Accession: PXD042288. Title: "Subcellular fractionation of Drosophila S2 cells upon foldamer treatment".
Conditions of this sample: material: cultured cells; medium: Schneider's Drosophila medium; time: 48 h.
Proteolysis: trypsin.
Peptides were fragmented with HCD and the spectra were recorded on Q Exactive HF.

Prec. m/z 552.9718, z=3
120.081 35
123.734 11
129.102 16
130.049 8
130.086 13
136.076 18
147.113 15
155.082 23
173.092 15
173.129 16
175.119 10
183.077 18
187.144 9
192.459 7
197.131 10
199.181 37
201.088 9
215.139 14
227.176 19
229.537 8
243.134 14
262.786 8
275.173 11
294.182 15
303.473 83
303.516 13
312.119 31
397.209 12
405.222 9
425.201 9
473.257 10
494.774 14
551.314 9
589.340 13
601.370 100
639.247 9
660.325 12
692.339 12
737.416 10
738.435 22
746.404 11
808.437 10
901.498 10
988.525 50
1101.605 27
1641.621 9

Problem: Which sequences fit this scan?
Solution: EAELIISYHPPIFK
ID confidence: very strong
Next best: none close

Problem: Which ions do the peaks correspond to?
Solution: 147.113 = y1 | 294.182 = y2 | 601.370 = y5 | 738.435 = y6 | 901.498 = y7 | 988.525 = y8 | 494.774 = y8++ | 1101.605 = y9 | 551.314 = y9++ | 201.088 = b2 | 129.102 = y1-H2O | 130.086 = y1-NH3 | 183.077 = b2-H2O | 312.119 = b3-H2O | 425.201 = b4-H2O | 173.092 = a2 | 199.181 = internal LI-CO | 215.139 = internal EL-CO | 227.176 = internal LI | 243.134 = internal EL | 120.081 = immonium F | 136.076 = immonium Y

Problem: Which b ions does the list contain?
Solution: b2.

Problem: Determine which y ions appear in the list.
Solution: y1, y2, y5, y6, y7, y8 and y9.